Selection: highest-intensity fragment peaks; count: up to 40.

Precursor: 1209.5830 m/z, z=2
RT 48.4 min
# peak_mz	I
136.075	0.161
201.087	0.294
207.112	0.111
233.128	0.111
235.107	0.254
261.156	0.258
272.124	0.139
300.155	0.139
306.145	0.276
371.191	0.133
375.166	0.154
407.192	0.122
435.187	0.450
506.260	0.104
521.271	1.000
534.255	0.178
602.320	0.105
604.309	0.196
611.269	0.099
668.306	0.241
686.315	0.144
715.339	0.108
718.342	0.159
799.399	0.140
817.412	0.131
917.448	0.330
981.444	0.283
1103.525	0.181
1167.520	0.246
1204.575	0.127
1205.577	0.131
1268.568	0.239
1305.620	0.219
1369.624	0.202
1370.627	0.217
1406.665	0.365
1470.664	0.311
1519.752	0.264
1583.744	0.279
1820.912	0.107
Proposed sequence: YAAEVSTLLTTTWGQQM(ox)PYNK [very high]
Modified residues: oxidation on M17; Chemical formula: C108H164N26O35S; Monoisotopic mass: 2417.1573 Da; Precursor mass error: -2.4 ppm; Share of listed intensity explained: 90%; Bond coverage: 13 of 20; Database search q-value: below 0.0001; Residues the ladder does not order: Y1-A2, S6-L8, G14-Q16, P18-Y19, N20-K21
Assigned peaks:
- 136.075: Y immonium
- 201.087: internal-AE
- 207.112: a(2)
- 235.107: b(2)
- 261.156: y(2)
- 272.124: internal-AAE
- 300.155: internal-AEV
- 306.145: b(3)
- 371.191: internal-AAEV
- 375.166: internal-PYN
- 407.192: y(3)-NH3
- 435.187: b(4)
- 506.260: a(5)
- 521.271: y(4)
- 534.255: b(5)
- 604.309: y(5)-CH4SO
- 668.306: y(5)
- 817.412: b(8)-H2O
- 917.448: y(8)-CH4SO
- 981.444: y(8)
- 1103.525: y(9)-CH4SO
- 1167.520: y(9)
- 1204.575: y(10)-CH4SO
- 1205.577: y(10)-CH4SO+i
- 1268.568: y(10)
- 1305.620: y(11)-CH4SO
- 1369.624: y(11)
- 1370.627: y(11)+i
- 1406.665: y(12)-CH4SO
- 1470.664: y(12)
- 1519.752: y(13)-CH4SO
- 1583.744: y(13)
- 1820.912: y(16)-CH4SO

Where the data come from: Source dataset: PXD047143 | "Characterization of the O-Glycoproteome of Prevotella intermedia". The sample material stems from Prevotella intermedia ATCC 25611 = DSM 20706. Conditions of this sample: strain: ATCC 25611. Protease for the digest: trypsin. Data acquired on Orbitrap Fusion Lumos.